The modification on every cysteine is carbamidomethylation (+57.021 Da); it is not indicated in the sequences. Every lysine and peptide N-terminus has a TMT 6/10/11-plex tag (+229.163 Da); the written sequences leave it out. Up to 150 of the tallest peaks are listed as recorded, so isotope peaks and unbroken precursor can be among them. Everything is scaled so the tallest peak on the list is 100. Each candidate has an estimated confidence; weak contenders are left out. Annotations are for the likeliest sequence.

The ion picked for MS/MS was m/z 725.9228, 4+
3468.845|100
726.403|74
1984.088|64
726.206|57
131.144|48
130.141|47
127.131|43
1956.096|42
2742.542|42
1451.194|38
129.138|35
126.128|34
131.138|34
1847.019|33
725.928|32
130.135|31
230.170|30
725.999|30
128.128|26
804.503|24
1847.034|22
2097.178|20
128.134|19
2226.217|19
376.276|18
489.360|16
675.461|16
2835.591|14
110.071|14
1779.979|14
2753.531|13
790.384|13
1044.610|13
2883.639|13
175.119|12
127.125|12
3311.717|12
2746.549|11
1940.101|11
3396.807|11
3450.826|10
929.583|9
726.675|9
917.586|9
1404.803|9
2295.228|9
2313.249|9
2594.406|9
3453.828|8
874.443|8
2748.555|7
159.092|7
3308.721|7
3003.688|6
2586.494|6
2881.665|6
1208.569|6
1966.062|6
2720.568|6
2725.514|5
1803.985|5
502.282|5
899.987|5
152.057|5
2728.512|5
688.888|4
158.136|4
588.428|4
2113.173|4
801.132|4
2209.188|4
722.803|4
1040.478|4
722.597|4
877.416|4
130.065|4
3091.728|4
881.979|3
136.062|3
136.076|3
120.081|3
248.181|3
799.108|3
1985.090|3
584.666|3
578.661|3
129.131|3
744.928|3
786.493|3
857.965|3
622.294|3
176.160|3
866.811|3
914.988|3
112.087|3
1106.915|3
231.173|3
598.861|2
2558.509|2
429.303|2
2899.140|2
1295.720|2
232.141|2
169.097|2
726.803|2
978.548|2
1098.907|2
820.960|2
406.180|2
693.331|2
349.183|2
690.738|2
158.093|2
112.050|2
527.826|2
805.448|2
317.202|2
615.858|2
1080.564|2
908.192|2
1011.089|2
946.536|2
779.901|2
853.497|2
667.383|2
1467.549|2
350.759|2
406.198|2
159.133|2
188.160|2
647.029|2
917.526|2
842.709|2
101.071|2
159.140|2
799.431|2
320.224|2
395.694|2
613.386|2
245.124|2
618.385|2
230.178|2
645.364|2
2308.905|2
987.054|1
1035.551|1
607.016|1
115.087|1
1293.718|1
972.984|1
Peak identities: Imm-H at 110.071, reporter at 126.128, reporter at 127.125, reporter at 127.131, reporter at 128.128, reporter at 128.134, reporter at 129.131, reporter at 129.138, reporter at 130.135, reporter at 130.141, reporter at 131.138, reporter at 131.144, intact tag at 230.170, intact tag M+1 at 231.173, b2++ at 350.759, y1+ at 376.276, y2+ at 489.360, y7++ at 527.826, y3+ at 588.428, y4+ at 675.461, precursor++++ at 725.928, y5-H2O+ at 786.493, y5+ at 804.503, y6+ at 917.586, b4+ at 929.583, y14-NH3++ at 1035.551, b5+ at 1044.610, b10+ at 1847.034, a11+ at 1956.096, b11+ at 1984.088, b11+ M+1 at 1985.090, b12+ at 2097.178, b13-NH3+ at 2209.188, b13+ at 2226.217, b14-H2O+ at 2295.228, b14+ at 2313.249
Potential peptides: {"LKNDDMEKANHIESVIK": "confident"}
Modifications: only the fixed ones
Formula: C116[13C]16H222N28[15N]4O37S
Mass error: +0.3 ppm
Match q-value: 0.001
Protein's organism: Homo sapiens
Order not shown by the fragments: L1-K2, N3-D4, M6-N10

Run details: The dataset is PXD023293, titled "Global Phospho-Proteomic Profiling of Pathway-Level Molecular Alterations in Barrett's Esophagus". Organism: Homo sapiens. The sample: material: esophageal biopsy; multiplexed: Barrett's esophagus, paired adjacent normal and non-Barrett's control biopsies. The peptides come from proteins digested with trypsin. Acquisition was done on Q Exactive HF-X. Processing: isotope clusters collapsed and converted to charge 1; other peaks left as measured.